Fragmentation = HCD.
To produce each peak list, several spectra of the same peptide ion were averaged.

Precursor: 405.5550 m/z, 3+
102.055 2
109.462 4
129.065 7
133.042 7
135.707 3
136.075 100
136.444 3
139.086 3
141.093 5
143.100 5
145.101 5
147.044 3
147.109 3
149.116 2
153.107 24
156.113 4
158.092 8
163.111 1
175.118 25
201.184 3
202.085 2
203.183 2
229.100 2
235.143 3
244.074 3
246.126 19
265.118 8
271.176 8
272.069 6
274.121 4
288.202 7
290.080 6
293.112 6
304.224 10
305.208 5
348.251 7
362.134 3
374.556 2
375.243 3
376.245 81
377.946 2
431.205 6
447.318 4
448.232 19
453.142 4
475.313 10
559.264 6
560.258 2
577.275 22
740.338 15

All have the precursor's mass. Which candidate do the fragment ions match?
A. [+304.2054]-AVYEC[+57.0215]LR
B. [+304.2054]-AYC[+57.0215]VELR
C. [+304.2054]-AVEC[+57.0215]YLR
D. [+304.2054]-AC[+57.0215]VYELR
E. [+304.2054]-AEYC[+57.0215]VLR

Selected: A, [+304.2054]-AVYEC[+57.0215]LR. Matched b and y ions: 7 for A, 3 for B, 5 for C, 3 for D and 3 for E.

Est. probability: 0.99
What each peak is: 102.055: imm E, 133.042: imm C(cam), 136.075: imm Y, 158.092: y1-17, 175.118: y1, 246.126: int. C[+57.0215]L-28, 265.118: int. YE-28, 271.176: y2-17, 272.069: int. EC[+57.0215]-18, 274.121: int. C[+57.0215]L, 288.202: y2, 290.080: int. EC[+57.0215], 293.112: int. YE, 305.208: intact tag, 348.251: a1, 376.245: b1, 431.205: y3-17, 447.318: a2, 448.232: y3, 453.142: int. YEC[+57.0215], 475.313: b2, 559.264: y4-18, 560.258: y4-18+i, 577.275: y4, 740.338: y5